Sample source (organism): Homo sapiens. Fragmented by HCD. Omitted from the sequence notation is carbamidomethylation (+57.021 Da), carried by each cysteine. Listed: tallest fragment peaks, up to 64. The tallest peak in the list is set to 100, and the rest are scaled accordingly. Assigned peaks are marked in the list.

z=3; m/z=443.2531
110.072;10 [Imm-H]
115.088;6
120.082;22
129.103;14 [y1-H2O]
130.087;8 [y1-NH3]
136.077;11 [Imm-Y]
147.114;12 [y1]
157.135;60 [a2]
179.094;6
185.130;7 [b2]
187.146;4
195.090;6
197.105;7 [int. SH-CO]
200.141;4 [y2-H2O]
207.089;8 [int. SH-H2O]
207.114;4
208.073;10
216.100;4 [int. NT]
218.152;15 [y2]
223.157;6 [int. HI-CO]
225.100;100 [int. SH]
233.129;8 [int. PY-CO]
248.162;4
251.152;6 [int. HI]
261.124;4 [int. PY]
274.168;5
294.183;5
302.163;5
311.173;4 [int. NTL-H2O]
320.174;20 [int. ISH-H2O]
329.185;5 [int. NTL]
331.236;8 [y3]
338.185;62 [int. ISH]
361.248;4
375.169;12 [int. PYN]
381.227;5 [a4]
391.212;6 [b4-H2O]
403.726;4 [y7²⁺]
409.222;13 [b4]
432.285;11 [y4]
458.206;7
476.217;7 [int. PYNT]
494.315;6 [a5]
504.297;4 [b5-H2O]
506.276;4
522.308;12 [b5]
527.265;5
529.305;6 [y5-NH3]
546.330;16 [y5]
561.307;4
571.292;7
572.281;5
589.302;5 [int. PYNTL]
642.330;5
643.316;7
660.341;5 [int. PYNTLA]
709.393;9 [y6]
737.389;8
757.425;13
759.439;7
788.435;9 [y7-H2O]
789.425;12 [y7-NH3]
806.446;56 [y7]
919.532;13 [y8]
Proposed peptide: AISHIPYNTLAK (near certain)
Error: +5.9 ppm | Backbone bonds with an ion: 9 of 11 | Protein match: Leucine-rich repeat transmembrane protein FLRT1 (FLRT1, Q9NZU1) | Location: 281-292 | Precursor neutral mass: 1326.737 Da